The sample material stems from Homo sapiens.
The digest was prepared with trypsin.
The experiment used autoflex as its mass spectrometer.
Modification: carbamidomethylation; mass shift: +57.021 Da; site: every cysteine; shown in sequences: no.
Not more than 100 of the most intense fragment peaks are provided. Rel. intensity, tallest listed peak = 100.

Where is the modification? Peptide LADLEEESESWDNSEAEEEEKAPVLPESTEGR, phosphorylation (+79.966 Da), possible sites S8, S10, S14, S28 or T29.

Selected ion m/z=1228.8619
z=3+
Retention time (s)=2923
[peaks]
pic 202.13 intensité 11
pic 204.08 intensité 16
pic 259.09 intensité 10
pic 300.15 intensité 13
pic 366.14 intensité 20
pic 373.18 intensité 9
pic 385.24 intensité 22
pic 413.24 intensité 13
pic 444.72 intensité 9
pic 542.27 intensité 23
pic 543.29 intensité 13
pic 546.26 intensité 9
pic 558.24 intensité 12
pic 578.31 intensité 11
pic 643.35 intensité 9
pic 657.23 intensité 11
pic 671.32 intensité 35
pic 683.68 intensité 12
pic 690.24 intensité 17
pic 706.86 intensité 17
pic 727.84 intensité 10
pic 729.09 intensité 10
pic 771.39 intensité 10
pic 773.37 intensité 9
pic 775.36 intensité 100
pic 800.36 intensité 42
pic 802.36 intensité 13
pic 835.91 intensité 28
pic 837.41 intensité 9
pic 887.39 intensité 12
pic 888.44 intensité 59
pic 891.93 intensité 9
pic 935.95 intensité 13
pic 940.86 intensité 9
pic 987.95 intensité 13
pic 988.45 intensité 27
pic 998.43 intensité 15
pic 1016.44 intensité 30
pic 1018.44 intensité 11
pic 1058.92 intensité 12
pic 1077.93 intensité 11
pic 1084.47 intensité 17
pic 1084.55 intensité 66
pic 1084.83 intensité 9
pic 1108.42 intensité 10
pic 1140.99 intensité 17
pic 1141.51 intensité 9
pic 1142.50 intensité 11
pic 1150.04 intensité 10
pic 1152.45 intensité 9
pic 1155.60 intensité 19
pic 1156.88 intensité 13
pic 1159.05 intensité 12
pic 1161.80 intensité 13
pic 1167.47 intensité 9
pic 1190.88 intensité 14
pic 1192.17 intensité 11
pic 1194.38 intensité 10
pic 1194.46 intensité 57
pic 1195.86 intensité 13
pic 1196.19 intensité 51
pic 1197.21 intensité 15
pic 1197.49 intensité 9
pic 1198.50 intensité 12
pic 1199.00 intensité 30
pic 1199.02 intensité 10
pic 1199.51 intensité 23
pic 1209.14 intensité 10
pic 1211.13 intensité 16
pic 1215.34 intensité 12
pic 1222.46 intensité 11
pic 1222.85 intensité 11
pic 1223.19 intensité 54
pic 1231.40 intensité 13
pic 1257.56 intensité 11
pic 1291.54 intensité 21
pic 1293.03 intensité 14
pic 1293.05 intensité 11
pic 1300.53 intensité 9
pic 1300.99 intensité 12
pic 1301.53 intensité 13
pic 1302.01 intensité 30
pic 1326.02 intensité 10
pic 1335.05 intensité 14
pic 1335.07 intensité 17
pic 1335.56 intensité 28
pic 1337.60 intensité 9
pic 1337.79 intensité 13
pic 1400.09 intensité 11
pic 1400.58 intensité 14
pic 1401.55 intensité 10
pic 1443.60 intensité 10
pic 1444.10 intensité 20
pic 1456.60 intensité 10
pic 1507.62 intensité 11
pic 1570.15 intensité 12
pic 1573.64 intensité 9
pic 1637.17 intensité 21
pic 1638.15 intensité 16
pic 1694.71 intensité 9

S14 is the site: LADLEEESESWDNS[+79.9663]EAEEEEKAPVLPESTEGR. When tested against y(20)++ at 1140.99, y(21)++ at 1198.50 and y(22)++ at 1291.54, the placement at S14 holds and the placement at S10 does not. Putting the modification on S14 matches b(9) at 1016.44, y(22)++ at 1291.54 and y(23)++ at 1335.07; putting it on S8 does not. The observation of y(7) at 775.36, y(8) at 888.44 and y(10) at 1084.55 is consistent with S14 and inconsistent with S28.

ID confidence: 0.99
Marked peaks: b(3) at 300.15, a(4) at 385.24, b(4) at 413.24, y(8)++ at 444.72, b(5) at 542.27, y(11)++ at 578.31, b(6) at 671.32, y(13)++ at 706.86, y(14)++ at 771.39, y(7) at 775.36, b(7) at 800.36, y(15)++ at 835.91, b(8) at 887.39, y(8) at 888.44, y(16)-NH3++ at 891.93, y(17)++ at 935.95, b(9)-H2O at 998.43, b(9) at 1016.44, y(10) at 1084.55, y(20)++ at 1140.99, y(11) at 1155.60, p-H3PO4+++ at 1196.19, y(21)++ at 1198.50, y(21)++ 13C at 1199.00, p-H2O+++ at 1222.85, p-NH3+++ at 1223.19, y(22)++ at 1291.54, b(23)-H3PO4++ at 1300.53, b(22)++ at 1300.99, y(23)++ at 1335.07, y(26)++ at 1507.62